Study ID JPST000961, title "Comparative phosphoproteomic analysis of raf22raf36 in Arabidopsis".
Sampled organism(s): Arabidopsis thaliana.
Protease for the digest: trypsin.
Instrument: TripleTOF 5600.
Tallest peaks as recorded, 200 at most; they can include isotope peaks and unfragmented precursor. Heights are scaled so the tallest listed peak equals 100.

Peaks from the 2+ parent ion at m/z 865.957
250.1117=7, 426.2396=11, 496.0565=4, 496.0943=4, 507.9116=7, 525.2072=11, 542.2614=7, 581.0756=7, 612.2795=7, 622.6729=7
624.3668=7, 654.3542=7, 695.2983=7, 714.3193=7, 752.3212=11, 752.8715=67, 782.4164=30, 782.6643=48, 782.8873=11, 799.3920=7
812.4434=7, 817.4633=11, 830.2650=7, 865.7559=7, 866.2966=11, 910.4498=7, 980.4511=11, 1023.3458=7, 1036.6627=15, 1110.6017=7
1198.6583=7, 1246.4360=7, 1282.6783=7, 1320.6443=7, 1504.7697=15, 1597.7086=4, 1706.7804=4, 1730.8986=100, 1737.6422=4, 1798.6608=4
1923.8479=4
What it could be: {"LIPSLQVVEGVAS(+79.97)PNK": "90%"}
Formula: C74H128N19O26P; Calculated monoisotopic mass: 1729.9016 Da; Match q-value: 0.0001; Order taken from the database: P3-S4, L5-V7, V8-E9, V11-A12, S13-K16
Fragment matches: 525.2072: y4, 624.3668: int. PSLQVV, 654.3542: y7-H3PO4, 695.2983: y6, 752.3212: y7, 752.8715: y14++, 980.4511: y9, 1320.6443: y12, 1504.7697: y14, 1730.8986: precursor